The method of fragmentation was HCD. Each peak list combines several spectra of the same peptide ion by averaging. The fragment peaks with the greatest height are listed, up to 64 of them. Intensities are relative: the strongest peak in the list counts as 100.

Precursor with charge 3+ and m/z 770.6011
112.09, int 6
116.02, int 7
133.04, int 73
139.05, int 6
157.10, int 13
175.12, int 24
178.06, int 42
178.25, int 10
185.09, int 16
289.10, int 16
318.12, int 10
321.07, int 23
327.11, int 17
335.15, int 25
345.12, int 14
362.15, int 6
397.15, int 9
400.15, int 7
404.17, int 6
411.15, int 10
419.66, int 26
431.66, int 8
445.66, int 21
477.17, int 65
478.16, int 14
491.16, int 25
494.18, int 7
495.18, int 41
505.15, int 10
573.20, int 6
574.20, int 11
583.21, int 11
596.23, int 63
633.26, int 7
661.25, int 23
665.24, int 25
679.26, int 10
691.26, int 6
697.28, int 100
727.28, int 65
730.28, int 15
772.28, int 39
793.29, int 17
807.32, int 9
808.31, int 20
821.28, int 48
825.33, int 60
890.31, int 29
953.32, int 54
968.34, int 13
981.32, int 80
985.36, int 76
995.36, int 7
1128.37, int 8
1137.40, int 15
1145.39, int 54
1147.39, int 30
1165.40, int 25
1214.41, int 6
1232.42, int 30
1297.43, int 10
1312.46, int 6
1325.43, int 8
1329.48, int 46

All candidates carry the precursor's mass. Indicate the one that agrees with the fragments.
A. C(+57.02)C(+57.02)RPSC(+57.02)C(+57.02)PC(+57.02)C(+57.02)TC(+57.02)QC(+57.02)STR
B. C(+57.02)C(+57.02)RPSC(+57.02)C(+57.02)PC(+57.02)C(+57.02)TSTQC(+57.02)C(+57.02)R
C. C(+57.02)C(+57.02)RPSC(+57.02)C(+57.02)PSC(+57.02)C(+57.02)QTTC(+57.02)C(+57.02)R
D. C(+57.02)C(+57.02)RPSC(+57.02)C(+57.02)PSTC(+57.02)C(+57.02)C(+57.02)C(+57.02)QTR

Candidate C. Compare the matched b and y ions: 12 for A, 14 for B, 23 for C and 16 for D.

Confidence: 99%
Peak annotations: 697.28 -> y5, 981.32 -> b7, 985.36 -> y7, 133.04 -> a1, 477.17 -> b3, 596.23 -> y4, 825.33 -> y6, 953.32 -> a7, 1145.39 -> y8, 821.28 -> b6, 1329.48 -> y10, 495.18 -> y3, 1147.39 -> b9-H2O, 1232.42 -> y9, 1165.40 -> b9, 665.24 -> y10(2+), 335.15 -> y2, 491.16 -> b7(2+), 175.12 -> y1, 321.07 -> b2, 661.25 -> b5, 808.31 -> y6-NH3, 793.29 -> a6, 327.11 -> internal-PSC(+57.02)-H2O, 289.10 -> internal-C(+57.02)Q, 185.09 -> internal-PS, 1137.40 -> a9, 345.12 -> internal-PSC(+57.02), 478.16 -> b3 iso1, 157.10 -> internal-PS-CO, 968.34 -> y7-NH3, 574.20 -> b9-H2O(2+), 583.21 -> b9(2+), 411.15 -> b6(2+), 1297.43 -> a10, 318.12 -> y2-NH3, 505.15 -> internal-PSC(+57.02)C(+57.02), 679.26 -> y5-H2O, 807.32 -> y6-H2O, 1325.43 -> b10, 1128.37 -> y8-NH3, 995.36 -> y15(2+), 633.26 -> a5, 1312.46 -> y10-NH3, 573.20 -> y8(2+), 404.17 -> y6-H2O(2+), 112.09 -> imm R-NH3, 1214.41 -> y9-H2O